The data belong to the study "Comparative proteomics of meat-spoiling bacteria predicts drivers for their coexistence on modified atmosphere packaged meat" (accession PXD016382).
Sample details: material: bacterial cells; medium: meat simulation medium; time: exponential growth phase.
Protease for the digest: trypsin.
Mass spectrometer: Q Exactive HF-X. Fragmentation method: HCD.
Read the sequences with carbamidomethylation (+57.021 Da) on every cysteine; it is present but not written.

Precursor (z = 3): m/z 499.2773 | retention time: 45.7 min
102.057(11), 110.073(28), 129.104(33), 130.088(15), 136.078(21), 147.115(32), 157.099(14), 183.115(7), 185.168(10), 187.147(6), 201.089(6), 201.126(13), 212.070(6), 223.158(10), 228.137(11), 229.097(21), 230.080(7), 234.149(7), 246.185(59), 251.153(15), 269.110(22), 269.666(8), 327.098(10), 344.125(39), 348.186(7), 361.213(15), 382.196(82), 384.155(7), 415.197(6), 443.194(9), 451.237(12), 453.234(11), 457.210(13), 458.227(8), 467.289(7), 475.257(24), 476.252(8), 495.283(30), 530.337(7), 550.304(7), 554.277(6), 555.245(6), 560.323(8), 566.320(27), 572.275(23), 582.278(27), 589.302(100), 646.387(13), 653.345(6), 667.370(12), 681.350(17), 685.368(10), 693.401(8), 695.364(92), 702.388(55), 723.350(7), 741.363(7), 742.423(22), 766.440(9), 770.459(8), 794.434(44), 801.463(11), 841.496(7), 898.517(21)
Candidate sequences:
1) IMHIAEVLNNDVK - almost certain
Calculated mass: 1494.7864 Da; Cleavages seen: 10 of 12; Residues whose order the peaks leave open: I1-H3
Assigned peaks: 147.115 y(1), 246.185 y(2), 361.213 y(3), 475.257 y(4), 589.302 y(5), 702.388 y(6), 801.463 y(7), 382.196 b(3), 495.283 b(4), 566.320 b(5), 695.364 b(6), 348.186 b(6)^2+, 794.434 b(7), 129.104 y(1)-H2O, 130.088 y(1)-NH3, 458.227 y(4)-NH3, 572.275 y(5)-NH3, 685.368 y(6)-NH3, 467.289 a(4), 667.370 a(6), 766.440 a(7), 201.089 AE internal, 223.158 HI-CO internal, 228.137 LN internal, 229.097 NN internal, 230.080 ND internal, 251.153 HI internal, 269.110 MH internal, 344.125 NND internal, 443.194 NNDV internal, 451.237 HIAE internal, 453.234 MHIA internal, 457.210 LNND internal, 102.057 imm(E), 110.073 imm(H)